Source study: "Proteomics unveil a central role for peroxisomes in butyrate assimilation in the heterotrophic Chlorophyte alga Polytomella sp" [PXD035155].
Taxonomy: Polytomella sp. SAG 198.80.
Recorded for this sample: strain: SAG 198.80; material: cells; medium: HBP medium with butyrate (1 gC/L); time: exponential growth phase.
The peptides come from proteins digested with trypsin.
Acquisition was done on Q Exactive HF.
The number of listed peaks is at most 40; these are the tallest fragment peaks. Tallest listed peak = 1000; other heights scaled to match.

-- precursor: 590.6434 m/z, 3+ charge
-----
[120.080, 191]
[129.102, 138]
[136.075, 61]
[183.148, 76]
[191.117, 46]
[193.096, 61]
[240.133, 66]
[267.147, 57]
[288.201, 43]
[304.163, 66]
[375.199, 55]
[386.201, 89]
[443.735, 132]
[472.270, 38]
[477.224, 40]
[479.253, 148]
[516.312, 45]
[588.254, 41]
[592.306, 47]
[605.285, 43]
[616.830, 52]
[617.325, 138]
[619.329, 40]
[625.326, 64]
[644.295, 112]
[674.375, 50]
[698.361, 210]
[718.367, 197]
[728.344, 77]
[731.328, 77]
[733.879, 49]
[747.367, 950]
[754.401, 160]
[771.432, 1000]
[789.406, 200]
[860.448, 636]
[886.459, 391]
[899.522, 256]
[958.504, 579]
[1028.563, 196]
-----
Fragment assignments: 516.31 y4; 674.38 y6; 771.43 y7; 899.52 y8; 1028.56 y9; 616.83 y11 2+; 698.36 y12 2+; 733.88 y13 2+; 304.16 b3; 375.20 b4; 386.20 y3-NH3; 754.40 y7-NH3; 129.10 a2; 625.33 internal PSAIQQ; 120.08 F immonium; 136.08 Y immonium
Best candidate: GVFAYGFEKPSAIQQK 0.99
Monoisotopic mass: 1768.9148 Da | Precursor error: -3.6 ppm | Backbone bonds with an ion: 8 of 15 | From protein: RNA helicase (PPAR00522_LOCUS20516, A0A7S0VIB7) | Residues: 63-78 | Precursor neutral mass: 1768.908 Da